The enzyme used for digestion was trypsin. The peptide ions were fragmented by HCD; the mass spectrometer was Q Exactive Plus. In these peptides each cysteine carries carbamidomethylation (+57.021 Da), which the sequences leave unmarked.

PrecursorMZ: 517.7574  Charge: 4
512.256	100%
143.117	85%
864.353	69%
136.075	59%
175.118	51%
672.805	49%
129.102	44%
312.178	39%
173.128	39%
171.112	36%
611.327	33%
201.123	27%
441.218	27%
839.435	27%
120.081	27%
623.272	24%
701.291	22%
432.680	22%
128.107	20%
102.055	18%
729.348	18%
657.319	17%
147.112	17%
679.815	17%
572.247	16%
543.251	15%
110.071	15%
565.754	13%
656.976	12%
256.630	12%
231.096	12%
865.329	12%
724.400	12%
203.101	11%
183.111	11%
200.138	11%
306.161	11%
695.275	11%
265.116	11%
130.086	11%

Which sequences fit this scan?
1. VTEENKHEYVDLVAEHR | firm, 99%

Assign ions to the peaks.
y1 175.118; y2 312.178; y3 441.218; y4 512.256; y4^2+ 256.630; y5 611.327; y5^2+ 306.161; y6 724.400; y7 839.435; y16^3+ 656.976; b2 201.123; b9^2+ 565.754; b11^2+ 672.805; b12^2+ 729.348; b2-H2O 183.111; a2 173.128; internal-VA-CO 143.117; internal-VA 171.112; internal-TE-CO 203.101; internal-TE 231.096; imm. E 102.055; imm. H 110.071; imm. Y 136.075

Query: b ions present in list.
b2, b9, b11 and b12.

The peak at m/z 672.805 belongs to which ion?
The peak at m/z 672.805 comes from b11^2+, that is, the first 11 residues (VTEENKHEYVD), charge 2+.

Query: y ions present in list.
y1, y2, y3, y4, y5, y6, y7 and y16.